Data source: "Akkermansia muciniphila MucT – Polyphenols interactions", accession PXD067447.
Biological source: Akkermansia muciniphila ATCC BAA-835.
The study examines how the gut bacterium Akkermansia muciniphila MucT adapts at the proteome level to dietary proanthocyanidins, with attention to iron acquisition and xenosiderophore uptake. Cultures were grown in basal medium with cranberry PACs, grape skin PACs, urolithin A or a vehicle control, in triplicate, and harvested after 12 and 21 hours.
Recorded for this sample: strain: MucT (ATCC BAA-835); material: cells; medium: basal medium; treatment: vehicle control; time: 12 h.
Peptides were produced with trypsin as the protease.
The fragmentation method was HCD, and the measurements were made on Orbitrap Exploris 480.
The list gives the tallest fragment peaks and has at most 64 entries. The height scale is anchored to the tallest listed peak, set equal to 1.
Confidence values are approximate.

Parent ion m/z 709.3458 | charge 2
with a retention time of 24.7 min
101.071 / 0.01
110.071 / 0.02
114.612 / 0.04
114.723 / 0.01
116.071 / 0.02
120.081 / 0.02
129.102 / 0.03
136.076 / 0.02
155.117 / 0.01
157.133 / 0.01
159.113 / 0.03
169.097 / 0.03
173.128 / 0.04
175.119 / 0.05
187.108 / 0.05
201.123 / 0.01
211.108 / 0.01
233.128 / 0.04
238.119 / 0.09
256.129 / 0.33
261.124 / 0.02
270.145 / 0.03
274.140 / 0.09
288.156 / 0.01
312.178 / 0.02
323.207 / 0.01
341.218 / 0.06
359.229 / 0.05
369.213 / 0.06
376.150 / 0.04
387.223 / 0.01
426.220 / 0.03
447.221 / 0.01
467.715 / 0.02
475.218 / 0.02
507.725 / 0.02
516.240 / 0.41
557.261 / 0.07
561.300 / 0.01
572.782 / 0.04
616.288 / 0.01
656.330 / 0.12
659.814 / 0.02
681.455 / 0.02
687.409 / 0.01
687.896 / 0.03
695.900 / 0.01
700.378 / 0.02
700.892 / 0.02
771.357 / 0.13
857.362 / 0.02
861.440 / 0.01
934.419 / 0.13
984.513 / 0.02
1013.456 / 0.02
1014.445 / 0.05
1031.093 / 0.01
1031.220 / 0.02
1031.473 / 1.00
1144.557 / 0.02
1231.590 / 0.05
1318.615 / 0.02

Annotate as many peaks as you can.
175.119 -> y1, 312.178 -> y2, 426.220 -> y3, 557.261 -> y4, 656.330 -> y5, 771.357 -> y6, 934.419 -> y7, 467.715 -> y7++, 1031.473 -> y8, 516.240 -> y8++, 1144.557 -> y9, 572.782 -> y9++, 1231.590 -> y10, 1318.615 -> y11, 659.814 -> y11++, 187.108 -> b2, 274.140 -> b3, 387.223 -> b4, 861.440 -> b8, 1013.456 -> y8-H2O, 1014.445 -> y8-NH3, 507.725 -> y8-NH3++, 169.097 -> b2-H2O, 256.129 -> b3-H2O, 369.213 -> b4-H2O, 159.113 -> a2, 359.229 -> a4, 173.128 -> SL-CO internal, 201.123 -> SL internal, 233.128 -> PY-CO internal, 261.124 -> PY internal, 270.145 -> SSL-H2O internal, 288.156 -> SSL internal, 376.150 -> PYD internal, 475.218 -> PYDV internal, 110.071 -> immonium H, 136.076 -> immonium Y

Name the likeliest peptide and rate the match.
VSSLPYDVMNHR (99%)

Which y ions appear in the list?
y1, y2, y3, y4, y5, y6, y7, y8, y9, y10 and y11.

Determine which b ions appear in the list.
b2, b3, b4 and b8.

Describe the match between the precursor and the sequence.
Theoretical m/z = 709.3483, thus error = -3.5 ppm.

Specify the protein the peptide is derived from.
DUF1015 domain-containing protein (Amuc_0704, B2UQ06), residues 20 to 31.